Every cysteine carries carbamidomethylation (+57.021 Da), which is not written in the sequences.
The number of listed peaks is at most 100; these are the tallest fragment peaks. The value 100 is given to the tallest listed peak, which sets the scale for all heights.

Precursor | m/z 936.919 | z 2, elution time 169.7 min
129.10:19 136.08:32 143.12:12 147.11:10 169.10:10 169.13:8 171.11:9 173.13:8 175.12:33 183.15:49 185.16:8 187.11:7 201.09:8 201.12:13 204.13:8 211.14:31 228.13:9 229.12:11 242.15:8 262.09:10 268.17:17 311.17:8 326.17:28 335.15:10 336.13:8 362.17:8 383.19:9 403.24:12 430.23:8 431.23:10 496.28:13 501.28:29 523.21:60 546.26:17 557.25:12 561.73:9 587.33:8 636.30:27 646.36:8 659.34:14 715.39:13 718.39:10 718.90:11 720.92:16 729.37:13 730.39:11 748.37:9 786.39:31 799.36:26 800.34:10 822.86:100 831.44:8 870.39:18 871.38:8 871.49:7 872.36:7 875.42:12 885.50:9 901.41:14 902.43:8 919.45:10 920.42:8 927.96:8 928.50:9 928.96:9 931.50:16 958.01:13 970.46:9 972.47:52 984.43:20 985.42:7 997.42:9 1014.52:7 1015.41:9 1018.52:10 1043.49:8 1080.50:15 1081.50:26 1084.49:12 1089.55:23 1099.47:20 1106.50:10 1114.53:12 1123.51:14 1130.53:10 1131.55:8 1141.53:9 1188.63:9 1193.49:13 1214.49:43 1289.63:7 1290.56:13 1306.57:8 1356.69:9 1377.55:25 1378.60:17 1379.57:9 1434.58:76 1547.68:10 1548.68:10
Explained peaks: 136.08 [Y immonium] | 175.12 [y1] | 201.12 [a2] | 229.12 [b2] | 268.17 [int PLG] | 326.17 [b3] | 335.15 [y2] | 383.19 [int DPLG] | 431.23 [int PLGY] | 496.28 [b5] | 523.21 [y4] | 546.26 [int PLGYD] | 636.30 [y5] | 659.34 [b6] | 799.36 [y6] | 822.86 [y14++] | 870.39 [y7] | 871.38 [b8-H2O] | 985.42 [b9-H2O] | 1099.47 [y9] | 1214.49 [y10] | 1377.55 [y11] | 1434.58 [y12] | 1547.68 [y13] | 1548.68 [y13 isotope]
Sequence: LDPLGYDDNAYIGMCR (0.99)
PTMs: only the fixed ones | Elemental formula: C80H121N21O27S2 | Share of listed intensity explained: 41% | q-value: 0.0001 | Observed mass: 1871.823 Da | Residues whose order the peaks leave open: L1-D2, D8-N9, G13-M14

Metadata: The proteins had been digested by trypsin. Peptides were fragmented with HCD and the spectra were recorded on Q Exactive.